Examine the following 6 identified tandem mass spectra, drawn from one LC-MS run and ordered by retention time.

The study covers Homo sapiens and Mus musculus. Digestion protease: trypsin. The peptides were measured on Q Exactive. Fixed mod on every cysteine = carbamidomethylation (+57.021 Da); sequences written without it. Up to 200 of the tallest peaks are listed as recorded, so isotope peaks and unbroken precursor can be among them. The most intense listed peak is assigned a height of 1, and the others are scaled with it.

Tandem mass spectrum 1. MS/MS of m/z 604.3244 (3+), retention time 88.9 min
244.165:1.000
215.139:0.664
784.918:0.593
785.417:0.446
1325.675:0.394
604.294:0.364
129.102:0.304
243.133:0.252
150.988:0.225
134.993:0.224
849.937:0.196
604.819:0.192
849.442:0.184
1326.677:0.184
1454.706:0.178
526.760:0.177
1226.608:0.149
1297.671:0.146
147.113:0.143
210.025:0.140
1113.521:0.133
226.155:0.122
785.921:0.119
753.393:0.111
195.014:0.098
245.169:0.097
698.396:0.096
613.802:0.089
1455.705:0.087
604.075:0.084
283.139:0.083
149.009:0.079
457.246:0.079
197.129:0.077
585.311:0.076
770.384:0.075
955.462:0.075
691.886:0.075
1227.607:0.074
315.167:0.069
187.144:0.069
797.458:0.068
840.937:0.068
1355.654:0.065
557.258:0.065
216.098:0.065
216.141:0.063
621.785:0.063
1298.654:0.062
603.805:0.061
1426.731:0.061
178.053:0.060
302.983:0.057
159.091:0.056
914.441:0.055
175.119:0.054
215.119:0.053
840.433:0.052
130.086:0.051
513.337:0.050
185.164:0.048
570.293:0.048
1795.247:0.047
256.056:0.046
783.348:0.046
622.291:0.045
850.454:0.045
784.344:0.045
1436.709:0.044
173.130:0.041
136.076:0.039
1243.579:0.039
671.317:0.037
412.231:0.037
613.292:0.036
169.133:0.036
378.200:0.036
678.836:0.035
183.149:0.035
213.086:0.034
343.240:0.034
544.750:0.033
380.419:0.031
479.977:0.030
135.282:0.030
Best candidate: LEGEDSARETPIGLVPK (confident)
Precursor error: +2.3 ppm | Explained intensity: 47% | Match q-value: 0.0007 | Precursor neutral mass: 1809.951 Da | Order taken from the database: G3-E4, D5-T10, P11-I12
Identified fragments: 244.17 [y2+]; 215.14 [a2+]; 784.92 [y15++]; 785.42 [y15++ 13C]; 129.10 [y1-H2O+]; 243.13 [b2+]; 849.94 [y16++ 13C]; 849.44 [y16++]; 147.11 [y1+]; 226.16 [y2-H2O+]; 785.92 [y15++ 13C2]; 245.17 [y2+ 13C]; 197.13 [internal-VP]; 691.89 [y13++]; 840.94 [y16-NH3++]; 1355.65 [b13+]; 216.14 [a2+ 13C]; 840.43 [y16-H2O++]; 130.09 [y1-NH3+]; 513.34 [y5+]; 169.13 [internal-VP-CO]; 343.24 [y3+]; 544.75 [b10++]

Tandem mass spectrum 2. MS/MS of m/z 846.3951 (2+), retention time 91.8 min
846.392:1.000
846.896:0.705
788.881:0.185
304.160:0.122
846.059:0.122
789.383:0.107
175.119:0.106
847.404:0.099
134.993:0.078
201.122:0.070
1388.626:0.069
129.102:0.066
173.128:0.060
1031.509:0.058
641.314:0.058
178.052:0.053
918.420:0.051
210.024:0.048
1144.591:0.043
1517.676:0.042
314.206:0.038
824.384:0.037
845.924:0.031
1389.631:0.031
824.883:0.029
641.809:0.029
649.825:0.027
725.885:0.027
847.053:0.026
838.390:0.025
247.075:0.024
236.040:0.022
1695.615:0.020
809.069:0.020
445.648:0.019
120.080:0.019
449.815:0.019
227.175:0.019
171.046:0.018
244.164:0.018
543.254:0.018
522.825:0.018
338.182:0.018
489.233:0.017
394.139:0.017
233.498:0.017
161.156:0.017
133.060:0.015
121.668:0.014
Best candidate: DMFPGPYPRTPEER (probable)
Precursor error: -1.0 ppm | Explained intensity: 70% | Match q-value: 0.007 | Precursor neutral mass: 1690.776 Da | Order taken from the database: P4-E12
Identified fragments: 846.39 [p++]; 846.90 [p++ 13C]; 788.88 [y13++]; 304.16 [y2+]; 789.38 [y13++ 13C]; 175.12 [y1+]; 847.40 [p++ 13C2]; 1388.63 [b12+]; 641.31 [y11-NH3++]; 1517.68 [b13+]; 1389.63 [b12+ 13C]; 641.81 [y11-NH3++ 13C]; 649.83 [y11++]; 247.08 [b2+]; 120.08 [imm. F]; 394.14 [b3+]

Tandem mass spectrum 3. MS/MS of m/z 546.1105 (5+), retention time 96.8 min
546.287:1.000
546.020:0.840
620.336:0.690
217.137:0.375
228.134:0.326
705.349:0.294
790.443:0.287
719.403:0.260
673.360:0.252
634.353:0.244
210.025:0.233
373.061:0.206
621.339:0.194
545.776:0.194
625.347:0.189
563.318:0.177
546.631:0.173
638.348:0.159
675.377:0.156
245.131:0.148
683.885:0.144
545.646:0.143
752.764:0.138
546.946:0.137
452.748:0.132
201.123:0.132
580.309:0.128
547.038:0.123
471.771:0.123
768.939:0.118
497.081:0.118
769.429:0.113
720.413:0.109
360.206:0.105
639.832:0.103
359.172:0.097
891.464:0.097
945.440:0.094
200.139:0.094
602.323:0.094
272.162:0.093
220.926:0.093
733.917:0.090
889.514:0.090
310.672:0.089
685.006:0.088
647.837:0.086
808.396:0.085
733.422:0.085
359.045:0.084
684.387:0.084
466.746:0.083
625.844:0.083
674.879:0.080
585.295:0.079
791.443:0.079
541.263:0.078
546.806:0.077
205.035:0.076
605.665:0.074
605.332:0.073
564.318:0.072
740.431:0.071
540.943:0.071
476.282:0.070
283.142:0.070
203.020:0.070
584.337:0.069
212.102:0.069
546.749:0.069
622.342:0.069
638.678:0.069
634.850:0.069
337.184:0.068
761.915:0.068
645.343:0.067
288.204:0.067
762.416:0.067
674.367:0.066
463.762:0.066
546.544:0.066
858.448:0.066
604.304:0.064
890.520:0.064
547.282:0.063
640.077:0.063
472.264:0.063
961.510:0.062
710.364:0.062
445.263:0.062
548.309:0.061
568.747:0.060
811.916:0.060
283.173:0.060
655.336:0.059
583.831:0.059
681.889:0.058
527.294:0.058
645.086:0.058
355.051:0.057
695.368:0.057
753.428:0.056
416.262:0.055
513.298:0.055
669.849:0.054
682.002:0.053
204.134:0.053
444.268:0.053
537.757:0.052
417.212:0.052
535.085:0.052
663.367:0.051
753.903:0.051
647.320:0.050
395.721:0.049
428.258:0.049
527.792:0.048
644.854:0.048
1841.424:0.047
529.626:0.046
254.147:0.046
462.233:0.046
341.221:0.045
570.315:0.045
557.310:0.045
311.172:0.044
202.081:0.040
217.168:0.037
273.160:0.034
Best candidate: GGIMLPEKSQGKVLQATVVAVGSGSKGK (probable)
Precursor error: +0.0 ppm | Explained intensity: 25% | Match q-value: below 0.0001 | Precursor neutral mass: 2725.516 Da | Order taken from the database: G1-I3, P6-V13, Q15-V18, G24-K26, G27-K28
Identified fragments: 620.34 [y7+]; 228.13 [b3+]; 790.44 [y9+]; 719.40 [y8+]; 621.34 [y7+ 13C]; 563.32 [y6+]; 720.41 [y8+ 13C]; 360.21 [y8++]; 359.17 [b4+]; 200.14 [a3+]; 602.32 [y7-H2O+]; 272.16 [internal-ATV]; 889.51 [y10+]; 310.67 [y7++]; 791.44 [y9+ 13C]; 541.26 [b11-NH3++]; 564.32 [y6+ 13C]; 476.28 [y5+]; 622.34 [y7+ 13C2]; 890.52 [y10+ 13C]; 472.26 [b5+]; 445.26 [y10++]; 204.13 [y2+]; 663.37 [b13++]; 395.72 [y9++]; 644.85 [y14++]; 311.17 [y7++ 13C]; 202.08 [internal-GSG]; 273.16 [y6-H2O++]

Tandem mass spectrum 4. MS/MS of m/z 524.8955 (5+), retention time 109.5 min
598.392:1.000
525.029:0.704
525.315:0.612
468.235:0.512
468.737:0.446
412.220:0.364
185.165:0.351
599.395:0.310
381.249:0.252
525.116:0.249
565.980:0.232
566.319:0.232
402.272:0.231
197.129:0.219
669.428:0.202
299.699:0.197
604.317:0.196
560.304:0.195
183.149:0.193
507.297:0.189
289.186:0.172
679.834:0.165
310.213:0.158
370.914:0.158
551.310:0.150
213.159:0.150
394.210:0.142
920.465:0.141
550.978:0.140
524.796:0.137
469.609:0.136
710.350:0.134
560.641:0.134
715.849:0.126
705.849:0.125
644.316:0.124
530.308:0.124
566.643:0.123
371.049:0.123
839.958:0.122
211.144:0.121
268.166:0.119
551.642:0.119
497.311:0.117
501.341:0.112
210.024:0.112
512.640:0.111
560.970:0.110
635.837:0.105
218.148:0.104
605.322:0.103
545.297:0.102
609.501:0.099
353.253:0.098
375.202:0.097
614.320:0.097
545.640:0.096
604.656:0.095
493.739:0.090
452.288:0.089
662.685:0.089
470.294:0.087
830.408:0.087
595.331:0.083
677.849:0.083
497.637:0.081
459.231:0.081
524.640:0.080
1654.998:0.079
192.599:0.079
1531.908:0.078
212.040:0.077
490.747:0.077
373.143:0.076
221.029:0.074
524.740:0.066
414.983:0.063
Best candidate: VLKEFHQAGKPIGLCCIAPVLAAK (probable)
Precursor error: +0.7 ppm | Explained intensity: 31% | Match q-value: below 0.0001 | Precursor neutral mass: 2619.441 Da | Order taken from the database: V1-L2, K3-E4, F5-C15, C16-I17, A23-K24
Identified fragments: 598.39 [y6+]; 185.17 [a2+]; 599.40 [y6+ 13C]; 381.25 [internal-PIGL]; 402.27 [y4+]; 669.43 [y7+]; 299.70 [y6++]; 560.30 [b15+++]; 289.19 [y3+]; 310.21 [internal-PVL]; 213.16 [b2+]; 560.64 [b15+++ 13C]; 839.96 [b15++]; 268.17 [internal-PIG]; 501.34 [y5+]; 560.97 [b15+++ 13C2]; 218.15 [y2+]; 452.29 [b4-H2O+]; 470.29 [b4+]

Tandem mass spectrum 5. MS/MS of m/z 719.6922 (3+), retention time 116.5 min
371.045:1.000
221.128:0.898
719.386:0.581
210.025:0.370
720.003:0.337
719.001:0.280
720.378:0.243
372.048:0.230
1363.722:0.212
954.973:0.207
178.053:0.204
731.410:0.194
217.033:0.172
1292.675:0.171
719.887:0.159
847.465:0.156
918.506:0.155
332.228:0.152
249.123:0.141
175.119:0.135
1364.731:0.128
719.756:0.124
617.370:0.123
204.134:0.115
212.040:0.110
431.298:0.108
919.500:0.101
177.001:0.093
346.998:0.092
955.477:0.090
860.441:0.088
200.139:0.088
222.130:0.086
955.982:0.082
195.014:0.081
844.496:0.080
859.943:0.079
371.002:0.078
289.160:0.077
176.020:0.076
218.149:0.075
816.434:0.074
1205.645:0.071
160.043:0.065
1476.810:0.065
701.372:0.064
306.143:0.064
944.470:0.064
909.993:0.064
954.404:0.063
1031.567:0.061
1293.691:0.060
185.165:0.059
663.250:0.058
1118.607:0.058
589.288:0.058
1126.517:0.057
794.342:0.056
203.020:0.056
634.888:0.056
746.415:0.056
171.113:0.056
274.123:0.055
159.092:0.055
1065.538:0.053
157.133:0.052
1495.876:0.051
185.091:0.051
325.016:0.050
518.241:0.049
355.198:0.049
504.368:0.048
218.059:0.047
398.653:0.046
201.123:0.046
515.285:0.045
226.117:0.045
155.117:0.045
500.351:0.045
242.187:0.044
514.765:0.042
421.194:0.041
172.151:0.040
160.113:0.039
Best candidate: TFGCGSAIASSSLATEWVKGK (confident)
Precursor error: -1.1 ppm | Explained intensity: 33% | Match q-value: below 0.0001 | Precursor neutral mass: 2156.055 Da | Order taken from the database: T1-F2, C4-A7, G20-K21
Identified fragments: 221.13 [a2+]; 1363.72 [y13+]; 954.97 [y19++]; 1292.68 [y12+]; 847.47 [y7+]; 918.51 [y8+]; 332.23 [y3+]; 249.12 [b2+]; 1364.73 [y13+ 13C]; 617.37 [y5+]; 204.13 [y2+]; 431.30 [y4+]; 955.48 [y19++ 13C]; 222.13 [a2+ 13C]; 955.98 [y19++ 13C2]; 1205.65 [y11+]; 1476.81 [y14+]; 306.14 [b3+]; 1031.57 [y9+]; 663.25 [b7-H2O+]; 1118.61 [y10+]; 794.34 [b8+]; 746.42 [y6+]; 159.09 [imm. W]

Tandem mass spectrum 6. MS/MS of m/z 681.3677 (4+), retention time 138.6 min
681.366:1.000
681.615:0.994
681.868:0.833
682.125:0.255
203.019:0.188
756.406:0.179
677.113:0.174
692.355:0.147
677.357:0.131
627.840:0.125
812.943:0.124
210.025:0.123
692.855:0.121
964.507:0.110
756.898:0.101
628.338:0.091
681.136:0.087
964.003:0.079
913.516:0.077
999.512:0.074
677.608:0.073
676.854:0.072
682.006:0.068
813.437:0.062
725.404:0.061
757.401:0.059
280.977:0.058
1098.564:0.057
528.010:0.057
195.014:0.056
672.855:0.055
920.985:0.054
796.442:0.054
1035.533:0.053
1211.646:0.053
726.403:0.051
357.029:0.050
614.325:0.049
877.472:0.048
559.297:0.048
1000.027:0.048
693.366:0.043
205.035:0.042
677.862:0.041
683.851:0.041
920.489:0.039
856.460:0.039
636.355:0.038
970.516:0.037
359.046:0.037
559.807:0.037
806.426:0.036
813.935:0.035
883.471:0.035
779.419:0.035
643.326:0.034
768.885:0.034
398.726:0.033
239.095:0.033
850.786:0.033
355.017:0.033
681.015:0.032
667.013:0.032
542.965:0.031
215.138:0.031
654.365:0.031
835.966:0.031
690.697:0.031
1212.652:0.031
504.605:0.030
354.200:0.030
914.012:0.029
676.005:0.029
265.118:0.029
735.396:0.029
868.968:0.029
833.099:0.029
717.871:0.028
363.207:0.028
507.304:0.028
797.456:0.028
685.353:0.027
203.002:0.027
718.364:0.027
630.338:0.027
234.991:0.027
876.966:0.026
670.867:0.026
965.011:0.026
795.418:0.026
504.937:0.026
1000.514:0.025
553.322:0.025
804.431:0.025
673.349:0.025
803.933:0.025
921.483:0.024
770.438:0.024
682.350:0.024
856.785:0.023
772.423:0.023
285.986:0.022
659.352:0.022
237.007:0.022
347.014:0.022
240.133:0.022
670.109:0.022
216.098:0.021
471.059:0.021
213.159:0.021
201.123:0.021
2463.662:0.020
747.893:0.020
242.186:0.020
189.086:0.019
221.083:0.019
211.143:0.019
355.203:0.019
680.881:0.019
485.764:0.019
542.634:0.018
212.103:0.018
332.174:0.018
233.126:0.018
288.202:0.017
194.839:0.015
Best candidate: RIPWTAASSQLKEHFAQFGHVRR (confident)
Precursor error: +1.9 ppm | Explained intensity: 65% | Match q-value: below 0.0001 | Precursor neutral mass: 2721.442 Da | Order taken from the database: R1-W4, A16-R23
Identified fragments: 681.37 [p++++]; 681.62 [p++++ 13C]; 681.87 [p++++ 13C2]; 682.13 [p++++ 13C3]; 756.41 [y12++]; 677.11 [p-NH3++++]; 692.36 [y11++]; 627.84 [y10++]; 812.94 [y13++]; 692.86 [y11++ 13C]; 964.51 [y16++ 13C]; 628.34 [y10++ 13C]; 964.00 [y16++]; 999.51 [y17++]; 676.85 [p-H2O++++]; 813.44 [y13++ 13C]; 725.40 [b6+]; 1098.56 [b10+]; 920.99 [y15++ 13C]; 796.44 [b7+]; 1211.65 [b11+]; 726.40 [b6+ 13C]; 877.47 [b15++ 13C]; 559.30 [y9++]; 683.85 [y11-NH3++]; 920.49 [y15++]; 636.36 [b5-H2O+]; 970.52 [b9+]; 813.94 [y13++ 13C2]; 883.47 [b8+]; 779.42 [b7-NH3+]; 398.73 [b7++]; 654.37 [b5+]; 1212.65 [b11+ 13C]; 504.61 [y12+++]; 354.20 [b6-H2O++]; 363.21 [b6++]; 876.97 [b15++]; 965.01 [y16++ 13C2]; 504.94 [y12+++ 13C]; 553.32 [b4+]; 804.43 [y13-H2O++ 13C]; 803.93 [y13-H2O++]; 921.48 [y15++ 13C2]; 747.89 [y12-NH3++]; 485.76 [b9++]